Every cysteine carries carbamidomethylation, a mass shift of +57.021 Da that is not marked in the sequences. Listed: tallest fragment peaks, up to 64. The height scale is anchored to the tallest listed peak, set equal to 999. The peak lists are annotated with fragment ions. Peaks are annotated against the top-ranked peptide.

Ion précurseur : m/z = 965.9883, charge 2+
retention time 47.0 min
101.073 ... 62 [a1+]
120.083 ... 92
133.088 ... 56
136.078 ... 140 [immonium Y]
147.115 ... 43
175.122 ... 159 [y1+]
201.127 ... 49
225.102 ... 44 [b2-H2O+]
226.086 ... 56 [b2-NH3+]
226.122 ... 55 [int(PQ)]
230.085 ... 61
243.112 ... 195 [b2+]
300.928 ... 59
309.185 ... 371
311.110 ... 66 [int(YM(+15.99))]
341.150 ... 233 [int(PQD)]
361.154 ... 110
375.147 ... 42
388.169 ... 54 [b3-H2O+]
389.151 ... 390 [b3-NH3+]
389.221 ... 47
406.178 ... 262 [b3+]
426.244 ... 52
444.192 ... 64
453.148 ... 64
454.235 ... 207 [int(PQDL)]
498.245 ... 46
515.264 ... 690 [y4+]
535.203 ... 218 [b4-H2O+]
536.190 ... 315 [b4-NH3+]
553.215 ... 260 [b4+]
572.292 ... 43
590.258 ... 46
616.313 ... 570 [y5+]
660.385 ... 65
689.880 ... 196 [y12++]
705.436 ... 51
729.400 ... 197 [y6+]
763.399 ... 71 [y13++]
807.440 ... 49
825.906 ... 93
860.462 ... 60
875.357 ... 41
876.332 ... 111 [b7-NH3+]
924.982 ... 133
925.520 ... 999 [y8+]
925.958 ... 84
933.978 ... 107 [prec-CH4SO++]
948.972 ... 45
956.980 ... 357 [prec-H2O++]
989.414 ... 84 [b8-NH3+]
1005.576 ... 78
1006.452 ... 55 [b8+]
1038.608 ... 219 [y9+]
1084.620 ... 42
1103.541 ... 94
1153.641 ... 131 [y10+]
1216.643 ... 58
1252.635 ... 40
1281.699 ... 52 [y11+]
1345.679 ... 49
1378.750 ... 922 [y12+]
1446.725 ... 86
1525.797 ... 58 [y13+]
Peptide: QNYM(+15.99)PQDLPVITPQDR - almost certain, 99%
Mods: oxidation on M4 | Monoisotopic mass: 1929.9255 Da | Mass error: +18.9 ppm | Explained intensity: 77% | Cleavages seen: 11 of 15 | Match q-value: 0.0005 | Neutral mass: 1929.962 Da | Order taken from the database: Q1-N2, P9-V10, P13-D15

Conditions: Sample conditions: material: bacterial cells; medium: meat simulation medium; time: exponential growth phase. The digestion used trypsin. The instrument in this experiment was Q Exactive HF-X; ions were fragmented by HCD.